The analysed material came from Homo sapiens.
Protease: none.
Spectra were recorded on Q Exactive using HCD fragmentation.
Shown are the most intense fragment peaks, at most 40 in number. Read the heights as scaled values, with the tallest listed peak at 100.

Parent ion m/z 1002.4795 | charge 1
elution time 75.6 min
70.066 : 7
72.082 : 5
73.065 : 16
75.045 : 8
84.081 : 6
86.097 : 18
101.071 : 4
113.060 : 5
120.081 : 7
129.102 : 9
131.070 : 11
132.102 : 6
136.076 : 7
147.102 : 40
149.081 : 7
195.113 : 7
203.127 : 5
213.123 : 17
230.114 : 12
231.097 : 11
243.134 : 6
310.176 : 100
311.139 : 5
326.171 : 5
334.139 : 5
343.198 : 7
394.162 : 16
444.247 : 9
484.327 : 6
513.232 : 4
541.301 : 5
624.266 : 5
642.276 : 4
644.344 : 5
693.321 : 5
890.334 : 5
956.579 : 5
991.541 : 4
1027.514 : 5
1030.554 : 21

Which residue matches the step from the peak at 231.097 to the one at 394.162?
Peak-to-peak difference 163.065; matches tyrosine (Y), residue mass 163.063.

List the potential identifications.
{"TEYFTQTL": 0.99}

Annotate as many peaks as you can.
immonium L/I = 86.097; immonium Q = 101.071; immonium F = 120.081; y1 = 132.102; immonium Y = 136.076; b2 = 231.097; y3-H2O = 343.198; b3 = 394.162; y4-H2O = 444.247; b5-H2O = 624.266; b5 = 642.276